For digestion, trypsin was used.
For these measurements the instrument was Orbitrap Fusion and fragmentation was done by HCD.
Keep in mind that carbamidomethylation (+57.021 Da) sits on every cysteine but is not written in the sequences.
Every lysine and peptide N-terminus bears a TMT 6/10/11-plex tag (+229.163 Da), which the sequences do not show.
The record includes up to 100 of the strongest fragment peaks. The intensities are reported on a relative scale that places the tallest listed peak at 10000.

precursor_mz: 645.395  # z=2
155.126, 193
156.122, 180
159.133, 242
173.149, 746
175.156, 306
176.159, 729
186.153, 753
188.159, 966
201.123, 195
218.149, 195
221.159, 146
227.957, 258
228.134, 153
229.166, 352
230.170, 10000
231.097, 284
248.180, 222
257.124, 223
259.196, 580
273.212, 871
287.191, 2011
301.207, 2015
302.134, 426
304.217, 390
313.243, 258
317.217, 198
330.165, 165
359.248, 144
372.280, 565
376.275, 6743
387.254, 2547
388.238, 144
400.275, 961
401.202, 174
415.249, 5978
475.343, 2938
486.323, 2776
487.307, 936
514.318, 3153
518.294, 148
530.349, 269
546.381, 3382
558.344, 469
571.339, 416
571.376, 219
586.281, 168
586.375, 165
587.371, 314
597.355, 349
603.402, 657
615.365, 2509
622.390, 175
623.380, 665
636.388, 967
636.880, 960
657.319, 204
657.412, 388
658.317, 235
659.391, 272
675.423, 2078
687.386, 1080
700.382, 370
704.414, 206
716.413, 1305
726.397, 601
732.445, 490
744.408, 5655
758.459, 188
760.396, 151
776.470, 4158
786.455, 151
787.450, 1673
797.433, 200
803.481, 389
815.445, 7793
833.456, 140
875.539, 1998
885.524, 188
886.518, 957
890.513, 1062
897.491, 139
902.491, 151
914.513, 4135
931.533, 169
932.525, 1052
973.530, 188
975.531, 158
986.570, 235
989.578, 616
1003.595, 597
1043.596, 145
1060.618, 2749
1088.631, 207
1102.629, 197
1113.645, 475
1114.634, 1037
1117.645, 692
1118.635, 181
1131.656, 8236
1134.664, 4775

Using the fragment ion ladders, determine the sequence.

The precursor m/z of 645.395 at charge 2+ translates to a neutral mass of 1288.775 Da.

y series, reading in from the C-terminus, initial value water plus a proton (19.018):
y1 376.275: +357.257 = K(+229.16)
y2 475.343: +99.068 = V
y3 546.381: +71.038 = A
y4 675.423: +129.042 = E
y5 776.470: +101.047 = T
y6 875.539: +99.069 = V
y7 1003.595: +128.056 = Q
Remaining mass between the last y ion and MH+: 286.19 = G with the terminal +229.16

b ions read from the N-terminal end; the starting point is a proton (1.007):
b1 287.191: +286.184 = G with the terminal +229.16
b2 415.249: +128.058 = Q
b3 514.318: +99.069 = V
b4 615.365: +101.047 = T
b5 744.408: +129.043 = E
b6 815.445: +71.037 = A
b7 914.513: +99.068 = V
Gap between the last b ion and the whole peptide (MH+, less water): 357.26 = K(+229.16)

Spectrum assigned to GQVTEAVK (calc. 1288.776 Da).

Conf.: 99%
Fragment ions: 201.12 is int. VT, 228.13 is int. QV, 230.17 is cleaved tag, 231.10 is int. TE, 259.20 is a1, 287.19 is b1, 302.13 is int. TEA, 330.17 is int. VTE, 359.25 is y1-NH3, 376.28 is y1, 387.25 is a2, 401.20 is int. VTEA, 415.25 is b2, 475.34 is y2, 486.32 is a3, 514.32 is b3, 546.38 is y3, 587.37 is a4, 597.36 is b4-H2O, 615.37 is b4, 636.39 is p-H2O 2+, 636.88 is p-NH3 2+, 657.41 is y4-H2O, 675.42 is y4, 716.41 is a5, 726.40 is b5-H2O, 744.41 is b5, 758.46 is y5-H2O, 776.47 is y5, 787.45 is a6, 797.43 is b6-H2O, 815.45 is b6, 875.54 is y6, 886.52 is a7, 897.49 is b7-NH3, 914.51 is b7, 986.57 is y7-NH3, 1003.60 is y7